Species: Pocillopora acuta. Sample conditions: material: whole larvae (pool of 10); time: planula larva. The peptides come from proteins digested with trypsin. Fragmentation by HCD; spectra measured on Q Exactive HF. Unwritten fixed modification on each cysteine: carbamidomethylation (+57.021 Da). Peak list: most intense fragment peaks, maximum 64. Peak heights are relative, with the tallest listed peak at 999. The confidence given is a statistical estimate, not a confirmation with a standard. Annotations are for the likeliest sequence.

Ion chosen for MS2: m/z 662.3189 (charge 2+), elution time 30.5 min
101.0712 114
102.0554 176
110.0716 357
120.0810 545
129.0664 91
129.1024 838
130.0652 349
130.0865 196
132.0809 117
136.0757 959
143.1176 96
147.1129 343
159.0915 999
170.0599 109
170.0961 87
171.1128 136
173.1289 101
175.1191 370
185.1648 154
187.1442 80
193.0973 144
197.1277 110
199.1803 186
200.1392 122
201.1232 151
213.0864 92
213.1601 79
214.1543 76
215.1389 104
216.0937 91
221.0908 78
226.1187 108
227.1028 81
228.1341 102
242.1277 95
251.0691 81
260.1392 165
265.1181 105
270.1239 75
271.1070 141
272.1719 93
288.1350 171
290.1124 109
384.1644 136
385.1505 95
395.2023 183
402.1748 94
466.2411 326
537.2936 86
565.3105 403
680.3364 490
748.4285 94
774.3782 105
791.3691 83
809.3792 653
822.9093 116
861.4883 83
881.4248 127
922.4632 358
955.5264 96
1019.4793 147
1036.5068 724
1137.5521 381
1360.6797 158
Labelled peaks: [(159.0915, "immonium W"), (136.0757, "immonium Y"), (1036.5068, "y9"), (809.3792, "y7"), (680.3364, "y6"), (565.3105, "y5"), (1137.5521, "y10"), (175.1191, "y1"), (922.4632, "y8"), (466.2411, "y4"), (395.2023, "y3"), (102.0554, "immonium E"), (288.1350, "b2"), (260.1392, "a2"), (1019.4793, "y9-17"), (193.0973, "int(GY-28)"), (171.1128, "int(VA)"), (384.1644, "b3-18"), (200.1392, "int(NL-28)"), (101.0712, "int(AG-28)"), (228.1341, "int(NL)"), (143.1176, "int(VA-28)"), (385.1505, "b3-17"), (402.1748, "b3"), (129.0664, "int(AG)"), (791.3691, "y7-18"), (221.0908, "int(GY)"), (270.1239, "b2-18")]
Ranked matches:
  WTNLEDVAGYR	0.99
Molecular formula: C59H86N16O19
Theoretical neutral mass: 1322.6255 Da
Error: -1.7 ppm
Intensity explained: 57%
Order not shown by the fragments: G9-Y10